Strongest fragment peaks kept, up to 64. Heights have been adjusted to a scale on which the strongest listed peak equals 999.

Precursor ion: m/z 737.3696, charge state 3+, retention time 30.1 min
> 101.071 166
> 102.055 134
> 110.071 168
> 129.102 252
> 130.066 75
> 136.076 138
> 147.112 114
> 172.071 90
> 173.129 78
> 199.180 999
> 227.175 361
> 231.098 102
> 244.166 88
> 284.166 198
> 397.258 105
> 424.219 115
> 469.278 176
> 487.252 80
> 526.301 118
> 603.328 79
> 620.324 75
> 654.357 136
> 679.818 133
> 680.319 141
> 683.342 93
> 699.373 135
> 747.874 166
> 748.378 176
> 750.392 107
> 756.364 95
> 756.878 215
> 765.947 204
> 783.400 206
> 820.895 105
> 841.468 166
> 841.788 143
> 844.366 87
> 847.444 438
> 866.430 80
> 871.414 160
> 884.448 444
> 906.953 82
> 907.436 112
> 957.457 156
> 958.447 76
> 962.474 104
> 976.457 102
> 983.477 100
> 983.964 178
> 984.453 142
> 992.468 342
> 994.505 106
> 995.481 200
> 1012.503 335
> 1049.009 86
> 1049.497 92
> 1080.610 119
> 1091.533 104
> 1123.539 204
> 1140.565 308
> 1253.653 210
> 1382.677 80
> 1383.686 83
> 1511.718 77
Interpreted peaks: 147.112 = y1+, 284.166 = y2+, 397.258 = y3+, 526.301 = y4+, 654.357 = y5+, 783.400 = y6+, 884.448 = y7+, 1012.503 = y8+, 1140.565 = y9+, 1253.653 = y10+, 1382.677 = y11+, 1511.718 = y12+, 756.364 = y12++, 820.895 = y13++, 871.414 = y14++, 992.468 = y17++, 1049.009 = y18++, 227.175 = b2+, 469.278 = b5+, 699.373 = b7+, 957.457 = b9+, 129.102 = y1-H2O+, 866.430 = y7-H2O+, 994.505 = y8-H2O+, 995.481 = y8-NH3+, 1123.539 = y9-NH3+, 683.342 = y11-NH3++, 983.477 = y17-H2O++, 983.964 = y17-NH3++, 199.180 = a2+, 172.071 = GN internal, 231.098 = TE internal, 101.071 = imm. Q, 102.055 = imm. E, 110.071 = imm. H, 1383.686 = y11+ 13C
Possible peptides: {"LLGNATEEELQQTEQELHK": "99%"}
PTMs: none
Elemental formula: C93H152N26O36
Calculated mass: 2209.0863 Da
Explained intensity: 65%
Backbone bonds with an ion: 16 of 18
Protein match: Type I restriction enzyme endonuclease subunit (Amuc_1913, B2UNL0)
Protein positions: 890-908
Organism: Akkermansia muciniphila
Observed mass: 2209.087 Da

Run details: The sample originates from Akkermansia muciniphila ATCC BAA-835. The sample: strain: MucT (ATCC BAA-835); material: cells; medium: basal medium; treatment: vehicle control; time: 12 h. The peptides come from proteins digested with trypsin. The instrument in this experiment was Orbitrap Exploris 480; ions were fragmented by HCD.